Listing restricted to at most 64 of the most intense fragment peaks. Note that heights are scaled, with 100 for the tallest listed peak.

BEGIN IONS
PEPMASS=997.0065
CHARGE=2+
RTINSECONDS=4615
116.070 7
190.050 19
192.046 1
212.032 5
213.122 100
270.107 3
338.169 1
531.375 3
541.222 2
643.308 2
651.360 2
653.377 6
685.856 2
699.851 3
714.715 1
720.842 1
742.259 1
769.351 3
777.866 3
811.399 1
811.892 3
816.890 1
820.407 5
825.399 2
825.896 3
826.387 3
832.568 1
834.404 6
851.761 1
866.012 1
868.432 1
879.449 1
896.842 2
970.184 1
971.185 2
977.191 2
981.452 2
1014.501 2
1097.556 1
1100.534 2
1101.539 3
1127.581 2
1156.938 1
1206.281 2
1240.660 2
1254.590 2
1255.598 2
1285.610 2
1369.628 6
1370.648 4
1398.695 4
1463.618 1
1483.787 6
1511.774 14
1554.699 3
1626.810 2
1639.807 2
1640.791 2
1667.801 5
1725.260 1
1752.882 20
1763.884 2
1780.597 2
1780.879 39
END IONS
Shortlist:
1. GPDPSSPAFRIEDANLIPP: 99%
Modifications: none
Molecular formula: C89H137N23O29
Precursor error: +1.6 ppm
Explained intensity: 65%
Backbone bonds with an ion: 11 of 18
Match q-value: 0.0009
Taxon: Homo sapiens
Peak assignments: y1 = 116.07, y2 = 213.12, y8 = 868.43, y15 = 1626.81, b3 = 270.11, b6 = 541.22, b12 = 1254.59, b13 = 1369.63, b14²⁺ = 720.84, b15 = 1554.70, b15²⁺ = 777.87, b16 = 1667.80, b16²⁺ = 834.40, b17 = 1780.88, b15-NH3²⁺ = 769.35, b16-H2O²⁺ = 825.40, b16-NH3²⁺ = 825.90, b17-NH3 = 1763.88, a16 = 1639.81, a17 = 1752.88, b16-NH3²⁺ isotope = 826.39, b12 isotope = 1255.60, b13 isotope = 1370.65, a16 isotope = 1640.79

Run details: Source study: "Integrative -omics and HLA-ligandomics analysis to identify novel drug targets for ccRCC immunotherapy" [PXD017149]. The specimen is from Homo sapiens. The peptides went into the measurement without being digested by a protease. The instrument in this experiment was LTQ Orbitrap; ions were fragmented by HCD.